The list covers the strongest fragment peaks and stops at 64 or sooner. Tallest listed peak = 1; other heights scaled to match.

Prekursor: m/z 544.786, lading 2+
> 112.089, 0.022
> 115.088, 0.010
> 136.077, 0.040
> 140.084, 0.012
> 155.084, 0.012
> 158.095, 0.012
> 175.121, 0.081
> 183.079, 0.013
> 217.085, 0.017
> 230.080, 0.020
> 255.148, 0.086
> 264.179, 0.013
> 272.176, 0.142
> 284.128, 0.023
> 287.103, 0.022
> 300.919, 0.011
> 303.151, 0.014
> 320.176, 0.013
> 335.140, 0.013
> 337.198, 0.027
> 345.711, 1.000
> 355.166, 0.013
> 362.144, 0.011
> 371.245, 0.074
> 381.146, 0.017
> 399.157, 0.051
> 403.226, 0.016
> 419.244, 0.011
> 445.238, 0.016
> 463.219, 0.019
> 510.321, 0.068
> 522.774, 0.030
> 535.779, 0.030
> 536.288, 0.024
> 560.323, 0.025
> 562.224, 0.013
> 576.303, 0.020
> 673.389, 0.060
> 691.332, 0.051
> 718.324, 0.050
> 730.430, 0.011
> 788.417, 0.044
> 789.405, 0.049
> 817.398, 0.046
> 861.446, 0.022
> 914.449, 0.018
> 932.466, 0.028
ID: (-17.03)-QATDYRVPR
Confidence in the match: very strong
Formula: C47H73N15O15
Explained intensity: 85%
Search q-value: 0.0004
Observed mass: 1087.557 Da
Residues the ladder does not order: Q1-A2
Peak labels: 112.089: imm(R-NH3), 136.077: imm(Y), 155.084: a(2), 158.095: y(1)-NH3, 175.121: y(1), 183.079: b(2), 217.085: internal-TD, 255.148: y(2)-NH3, 264.179: y(4)++, 272.176: y(2), 284.128: b(3), 320.176: internal-YR, 337.198: y(5)-NH3++, 345.711: y(5)++, 371.245: y(3), 381.146: b(4)-H2O, 399.157: b(4), 403.226: y(6)++, 419.244: internal-YRV, 445.238: y(7)-NH3++, 510.321: y(4)-NH3, 535.779: p-H2O++, 562.224: b(5), 673.389: y(5)-NH3, 718.324: b(6), 788.417: y(6)-NH3, 789.405: a(7), 817.398: b(7), 914.449: b(8)
Probably co-isolated: DNGIDLSNDK/2 at m/z 545.76, with 230.080: b(2), 287.103: b(3), 463.219: y(4), 576.303: y(5), 691.332: y(6), 861.446: y(8)

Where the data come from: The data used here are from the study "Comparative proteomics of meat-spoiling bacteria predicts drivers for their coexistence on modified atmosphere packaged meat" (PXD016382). Protease for the digest: trypsin. Spectra from Q Exactive HF-X, fragmentation method HCD.